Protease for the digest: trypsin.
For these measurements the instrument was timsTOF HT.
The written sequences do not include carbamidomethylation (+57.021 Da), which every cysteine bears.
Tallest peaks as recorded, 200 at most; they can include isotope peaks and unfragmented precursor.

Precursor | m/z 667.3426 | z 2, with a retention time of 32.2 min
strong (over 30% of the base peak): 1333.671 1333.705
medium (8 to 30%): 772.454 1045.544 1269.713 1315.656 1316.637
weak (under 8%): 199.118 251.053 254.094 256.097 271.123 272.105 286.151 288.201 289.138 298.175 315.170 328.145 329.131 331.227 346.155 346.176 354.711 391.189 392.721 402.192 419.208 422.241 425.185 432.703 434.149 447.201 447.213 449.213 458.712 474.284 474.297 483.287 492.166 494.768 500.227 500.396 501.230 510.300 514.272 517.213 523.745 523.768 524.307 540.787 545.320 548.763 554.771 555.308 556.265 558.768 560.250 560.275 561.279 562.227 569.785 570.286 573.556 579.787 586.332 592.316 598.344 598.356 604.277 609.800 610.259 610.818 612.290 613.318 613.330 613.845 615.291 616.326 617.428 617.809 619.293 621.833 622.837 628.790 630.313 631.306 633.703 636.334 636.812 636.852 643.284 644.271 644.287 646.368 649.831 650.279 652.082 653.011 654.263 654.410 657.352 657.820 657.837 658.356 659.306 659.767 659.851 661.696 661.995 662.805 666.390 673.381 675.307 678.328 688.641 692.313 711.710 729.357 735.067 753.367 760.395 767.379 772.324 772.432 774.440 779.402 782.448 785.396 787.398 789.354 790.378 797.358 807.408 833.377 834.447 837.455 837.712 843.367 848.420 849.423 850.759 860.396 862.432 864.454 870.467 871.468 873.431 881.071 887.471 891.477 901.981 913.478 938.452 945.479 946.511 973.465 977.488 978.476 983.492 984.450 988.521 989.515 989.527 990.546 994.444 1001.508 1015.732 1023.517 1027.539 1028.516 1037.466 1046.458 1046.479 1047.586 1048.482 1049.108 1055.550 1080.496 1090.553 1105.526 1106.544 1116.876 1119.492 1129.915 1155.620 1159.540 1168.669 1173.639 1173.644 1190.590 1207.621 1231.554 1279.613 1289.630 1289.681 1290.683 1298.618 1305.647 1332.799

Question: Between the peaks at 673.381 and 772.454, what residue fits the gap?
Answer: Here the gap is 99.073, a match for valine (V) with its residue mass of 99.068.

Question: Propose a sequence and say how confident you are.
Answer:
  CKGTDVQAWIR - 99%

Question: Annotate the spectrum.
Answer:
271.123: b2-H2O
272.105: b2-NH3
288.201: y2
289.138: b2
328.145: b3-H2O
329.131: b3-NH3
346.155: b3
419.208: a4
447.201: b4
474.284: y3
494.768: y8(2+)
514.272: y9-H2O(2+)
523.745: b9(2+)
545.320: y4
562.227: b5
643.284: b6-H2O
644.271: b6-NH3
644.287: b6-H2O 13C
673.381: y5
772.324: b7-NH3
772.454: y6
789.354: b7
843.367: b8-NH3
860.396: b8
887.471: y7
988.521: y8
989.527: y8 13C
1027.539: y9-H2O
1028.516: y9-NH3
1045.544: y9
1046.479: b9
1155.620: y10-H2O
1159.540: b10
1173.644: y10
1333.671: precursor

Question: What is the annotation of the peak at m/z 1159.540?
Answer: m/z 1159.540 is assigned as b10, that is, the first 10 residues (CKGTDVQAWI), charge 1+.